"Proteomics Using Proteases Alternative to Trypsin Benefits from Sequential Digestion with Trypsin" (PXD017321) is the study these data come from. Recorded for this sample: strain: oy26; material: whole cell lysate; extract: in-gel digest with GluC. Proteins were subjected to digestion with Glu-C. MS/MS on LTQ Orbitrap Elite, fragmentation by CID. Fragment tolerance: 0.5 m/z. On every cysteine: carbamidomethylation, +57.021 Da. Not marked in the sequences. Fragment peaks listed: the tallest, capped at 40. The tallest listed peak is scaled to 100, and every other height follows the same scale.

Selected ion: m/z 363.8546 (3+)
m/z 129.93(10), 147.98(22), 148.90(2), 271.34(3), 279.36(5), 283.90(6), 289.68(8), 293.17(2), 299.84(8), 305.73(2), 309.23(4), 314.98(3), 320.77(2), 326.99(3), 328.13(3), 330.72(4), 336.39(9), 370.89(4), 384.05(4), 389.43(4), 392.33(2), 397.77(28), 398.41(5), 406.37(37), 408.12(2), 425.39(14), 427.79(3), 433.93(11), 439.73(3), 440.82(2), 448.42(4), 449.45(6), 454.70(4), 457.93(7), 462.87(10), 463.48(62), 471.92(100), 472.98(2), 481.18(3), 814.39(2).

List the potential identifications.
* KKQFAHAME	95%

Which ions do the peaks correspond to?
[(147.98, "y1"), (481.18, "y8^2+"), (370.89, "b6^2+"), (406.37, "b7^2+"), (471.92, "b8^2+"), (129.93, "y1-H2O"), (462.87, "b8-H2O^2+")]

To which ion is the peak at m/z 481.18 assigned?
The m/z 481.18 peak is y8^2+, meaning the last 8 residues (KQFAHAME), charge 2+.

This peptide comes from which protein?
ATP-dependent 6-phosphofructokinase (pfk1, O42938), residues 544 to 552.

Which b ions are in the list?
b6, b7 and b8.

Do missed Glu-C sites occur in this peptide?
The peptide contains none.